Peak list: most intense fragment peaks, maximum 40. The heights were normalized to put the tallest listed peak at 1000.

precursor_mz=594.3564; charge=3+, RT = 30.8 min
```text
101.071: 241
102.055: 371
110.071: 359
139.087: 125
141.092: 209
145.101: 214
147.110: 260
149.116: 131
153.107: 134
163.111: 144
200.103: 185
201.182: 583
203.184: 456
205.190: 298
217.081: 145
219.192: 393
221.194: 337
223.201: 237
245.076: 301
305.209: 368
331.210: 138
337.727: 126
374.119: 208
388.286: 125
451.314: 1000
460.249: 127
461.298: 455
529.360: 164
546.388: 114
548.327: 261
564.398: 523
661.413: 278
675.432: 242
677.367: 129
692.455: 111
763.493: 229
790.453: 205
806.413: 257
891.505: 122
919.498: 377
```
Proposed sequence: LK[+304.2054]DEEVAQLK[+304.2054]
P(correct): 0.99
Chemical formula: C65[13C]14H137N19[15N]2O24; Theoretical neutral mass: 1780.0556 Da; Matched intensity: 48%; Protein: L-lactate dehydrogenase (LDHB, A0A452E480); Position in protein: 309-318; Taxon: Capra hircus; Residues whose order the peaks leave open: L1-K2
Identified fragments: y1 = 451.314; y2 = 564.398; y3 = 692.455; y4 = 763.493; b2 = 546.388; b3 = 661.413; b3^2+ = 331.210; b4 = 790.453; b5 = 919.498; b5^2+ = 460.249; y3-NH3 = 675.432; b2-NH3 = 529.360; a5 = 891.505; internal DEE = 374.119; internal K[+304.2054]DEE = 806.413; Imm-Q = 101.071; Imm-E = 102.055; whole tag = 305.209

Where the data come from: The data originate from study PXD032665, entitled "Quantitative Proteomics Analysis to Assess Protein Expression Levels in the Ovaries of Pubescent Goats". The sample material stems from Capra hircus. Sample conditions: strain: Anhui white goat; material: ovary; itraq mix: prepubertal and pubertal ovaries. Protease used: trypsin. Acquired on Q Exactive HF.